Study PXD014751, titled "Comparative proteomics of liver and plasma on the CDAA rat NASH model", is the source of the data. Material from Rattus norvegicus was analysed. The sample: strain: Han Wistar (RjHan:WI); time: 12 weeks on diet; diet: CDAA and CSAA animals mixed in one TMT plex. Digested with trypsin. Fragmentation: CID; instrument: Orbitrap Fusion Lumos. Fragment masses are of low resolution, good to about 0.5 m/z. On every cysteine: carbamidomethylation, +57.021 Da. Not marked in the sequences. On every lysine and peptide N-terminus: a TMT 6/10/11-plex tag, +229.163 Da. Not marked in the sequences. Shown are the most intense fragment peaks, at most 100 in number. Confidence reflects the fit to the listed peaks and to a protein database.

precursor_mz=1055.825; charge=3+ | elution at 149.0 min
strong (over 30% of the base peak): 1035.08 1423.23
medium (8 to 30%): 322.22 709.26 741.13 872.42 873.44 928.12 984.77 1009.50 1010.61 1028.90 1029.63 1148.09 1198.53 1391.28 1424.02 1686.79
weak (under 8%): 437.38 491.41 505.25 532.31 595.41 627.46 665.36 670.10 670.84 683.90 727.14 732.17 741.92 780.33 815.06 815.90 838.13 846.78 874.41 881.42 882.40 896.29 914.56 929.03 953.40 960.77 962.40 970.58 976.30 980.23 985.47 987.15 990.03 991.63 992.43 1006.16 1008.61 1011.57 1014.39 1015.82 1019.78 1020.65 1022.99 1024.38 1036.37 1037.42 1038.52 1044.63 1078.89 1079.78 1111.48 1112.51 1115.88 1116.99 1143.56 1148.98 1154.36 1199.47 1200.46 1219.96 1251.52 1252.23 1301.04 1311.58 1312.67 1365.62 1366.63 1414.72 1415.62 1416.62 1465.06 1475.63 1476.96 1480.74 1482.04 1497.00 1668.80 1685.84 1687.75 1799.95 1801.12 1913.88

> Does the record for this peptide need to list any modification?
Yes, this peptide carries oxidation on M9.

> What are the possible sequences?
STNPQDHPM(ox)INPNYLSTETDVEDFR
Assignment confidence: 99%
Runners-up: none

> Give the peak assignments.
322.22 (y2+), 437.38 (y3+), 505.25 (b7++), 532.31 (b3+), 627.46 (b9++), 665.36 (y5+), 683.90 (b10++), 741.13 (b11++), 780.33 (y6+), 872.42 (b6+), 873.44 (b6+ M+1), 881.42 (y7+), 928.12 (b14++), 984.77 (b15++), 1009.50 (b7+), 1010.61 (y8+), 1011.57 (y8+ M+1), 1111.48 (y9+), 1112.51 (y9+ M+1), 1198.53 (y10+), 1199.47 (y10+ M+1), 1311.58 (y11+), 1366.63 (b10+), 1480.74 (b11+), 1685.84 (y14+), 1799.95 (y15+), 1801.12 (y15+ M+1)

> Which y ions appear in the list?
y2, y3, y5, y6, y7, y8, y9, y10, y11, y14 and y15.